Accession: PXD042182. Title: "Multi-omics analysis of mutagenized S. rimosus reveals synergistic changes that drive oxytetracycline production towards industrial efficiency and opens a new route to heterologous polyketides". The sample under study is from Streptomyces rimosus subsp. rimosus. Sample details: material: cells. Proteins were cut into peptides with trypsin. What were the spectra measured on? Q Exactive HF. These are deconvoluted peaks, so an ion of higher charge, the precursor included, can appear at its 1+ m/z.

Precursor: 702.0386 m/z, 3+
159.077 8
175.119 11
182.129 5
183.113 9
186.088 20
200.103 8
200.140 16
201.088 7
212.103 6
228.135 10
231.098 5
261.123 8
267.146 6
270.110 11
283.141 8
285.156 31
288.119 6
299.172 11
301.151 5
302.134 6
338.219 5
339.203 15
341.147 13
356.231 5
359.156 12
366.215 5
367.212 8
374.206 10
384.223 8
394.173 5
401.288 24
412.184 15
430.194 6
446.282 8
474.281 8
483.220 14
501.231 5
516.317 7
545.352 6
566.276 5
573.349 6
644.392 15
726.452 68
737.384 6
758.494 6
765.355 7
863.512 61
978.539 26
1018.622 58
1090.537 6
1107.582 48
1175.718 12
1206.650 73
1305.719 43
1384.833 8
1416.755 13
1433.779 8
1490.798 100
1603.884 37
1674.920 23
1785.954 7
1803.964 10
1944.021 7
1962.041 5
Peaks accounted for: 1490.798 -> y13, 1206.650 -> y10, 726.452 -> y6, 863.512 -> y7, 1107.582 -> y9, 1305.719 -> y11, 1603.884 -> y14, 285.156 -> GQV internal, 978.539 -> y8, 401.288 -> y3, 1674.920 -> y15, 186.088 -> GQ internal, 200.140 -> QV-CO internal, 412.184 -> b5-H2O, 483.220 -> b6-H2O, 1416.755 -> y12-NH3, 359.156 -> AGTE internal, 299.172 -> IGQ internal, 270.110 -> GTE-H2O internal, 175.119 -> y1, 228.135 -> QV internal, 1803.964 -> y16, 159.077 -> GT internal, 1433.779 -> y12, 283.141 -> b4-H2O, 200.103 -> b3, 384.223 -> GQVV internal, 201.088 -> EA internal, 1944.021 -> y18-H2O, 516.317 -> y4, 1785.954 -> y16-H2O, 288.119 -> GTE internal, 737.384 -> y13-NH3++, 430.194 -> b5, 302.134 -> TEA internal, 501.231 -> b6, 301.151 -> b4, 231.098 -> TE internal, 1962.041 -> y18
Match: AAGTEAIGQVVEDHPLDLLR
Assignment confidence: very high
Could also be: nothing close
PTMs: none; Chemical formula: C91H150N26O31; Monoisotopic mass: 2103.0960 Da; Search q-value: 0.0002; Measured neutral mass: 2103.094 Da